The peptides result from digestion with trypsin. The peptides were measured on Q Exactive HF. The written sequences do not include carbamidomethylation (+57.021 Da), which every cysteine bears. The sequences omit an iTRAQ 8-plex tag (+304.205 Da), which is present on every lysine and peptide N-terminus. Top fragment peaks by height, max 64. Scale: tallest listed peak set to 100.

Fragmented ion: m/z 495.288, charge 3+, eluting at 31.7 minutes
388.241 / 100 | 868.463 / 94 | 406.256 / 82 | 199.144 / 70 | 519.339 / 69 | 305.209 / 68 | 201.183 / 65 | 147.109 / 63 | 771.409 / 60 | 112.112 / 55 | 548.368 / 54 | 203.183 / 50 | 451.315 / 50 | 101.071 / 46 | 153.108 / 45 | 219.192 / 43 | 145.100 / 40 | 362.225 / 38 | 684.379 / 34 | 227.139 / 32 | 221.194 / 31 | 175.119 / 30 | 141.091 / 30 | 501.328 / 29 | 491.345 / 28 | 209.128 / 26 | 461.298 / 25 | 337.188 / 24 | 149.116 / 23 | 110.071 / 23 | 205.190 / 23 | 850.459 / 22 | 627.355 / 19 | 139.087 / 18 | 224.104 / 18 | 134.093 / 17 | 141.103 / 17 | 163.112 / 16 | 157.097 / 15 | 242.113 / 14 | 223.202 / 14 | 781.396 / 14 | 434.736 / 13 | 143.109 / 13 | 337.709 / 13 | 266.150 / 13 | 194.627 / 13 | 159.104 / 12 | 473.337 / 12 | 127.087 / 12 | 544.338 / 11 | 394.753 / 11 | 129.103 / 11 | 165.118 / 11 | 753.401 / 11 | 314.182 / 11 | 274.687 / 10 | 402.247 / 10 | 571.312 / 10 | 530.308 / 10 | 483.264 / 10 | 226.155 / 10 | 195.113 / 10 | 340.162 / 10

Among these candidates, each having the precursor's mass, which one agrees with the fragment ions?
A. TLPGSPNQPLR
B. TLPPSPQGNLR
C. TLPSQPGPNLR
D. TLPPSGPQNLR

TLPPSGPQNLR, option D. Compare the matched b and y ions: 8 for A, 9 for B, 7 for C and 12 for D.

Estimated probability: 0.99
Assigned peaks:
mz,ion
175.119,y1
402.247,y3
530.308,y4
627.355,y5
314.182,y5^2
684.379,y6
771.409,y7
868.463,y8
434.736,y8^2
483.264,y9^2
406.256,b1
519.339,b2
753.401,y7-H2O
850.459,y8-H2O
501.328,b2-H2O
491.345,a2
224.104,internal PSG-H2O
242.113,internal PSG
340.162,internal PQN
101.071,immonium Q